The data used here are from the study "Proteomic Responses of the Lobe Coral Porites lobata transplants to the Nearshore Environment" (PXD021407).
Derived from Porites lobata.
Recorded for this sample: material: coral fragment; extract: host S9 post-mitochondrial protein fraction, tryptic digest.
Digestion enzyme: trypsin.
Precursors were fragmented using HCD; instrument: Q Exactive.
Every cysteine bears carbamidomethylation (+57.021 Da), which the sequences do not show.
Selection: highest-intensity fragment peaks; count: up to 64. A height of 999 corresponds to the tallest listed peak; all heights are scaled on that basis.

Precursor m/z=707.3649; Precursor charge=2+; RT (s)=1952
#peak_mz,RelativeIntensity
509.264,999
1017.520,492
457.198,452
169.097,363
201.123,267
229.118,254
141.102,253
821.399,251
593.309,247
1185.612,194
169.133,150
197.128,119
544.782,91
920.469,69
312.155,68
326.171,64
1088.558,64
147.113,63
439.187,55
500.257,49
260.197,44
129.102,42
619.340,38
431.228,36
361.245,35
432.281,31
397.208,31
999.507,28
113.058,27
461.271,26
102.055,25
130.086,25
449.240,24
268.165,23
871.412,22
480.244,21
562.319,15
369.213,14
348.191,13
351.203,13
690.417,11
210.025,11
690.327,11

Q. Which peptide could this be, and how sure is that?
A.
#1 VEPAPVDSGTSNIK (0.99)

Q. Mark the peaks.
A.
102.055 immonium E
129.102 y1-H2O
130.086 y1-NH3
141.102 PA-CO internal
147.113 y1
169.097 PA internal
169.133 PV-CO internal
197.128 PV internal
201.123 a2
229.118 b2
260.197 y2
268.165 APV internal
312.155 PVD internal
326.171 b3
369.213 a4
397.208 b4
461.271 y4
480.244 PAPVD internal
500.257 y10-H2O 2+
509.264 y10 2+
544.782 y11 2+
562.319 y5
593.309 y12 2+
619.340 y6
821.399 y8
920.469 y9
999.507 y10-H2O
1017.520 y10
1088.558 y11
1185.612 y12

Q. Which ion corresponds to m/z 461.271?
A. The identity of the m/z 461.271 peak is y4: the last 4 residues (SNIK), charge 1+.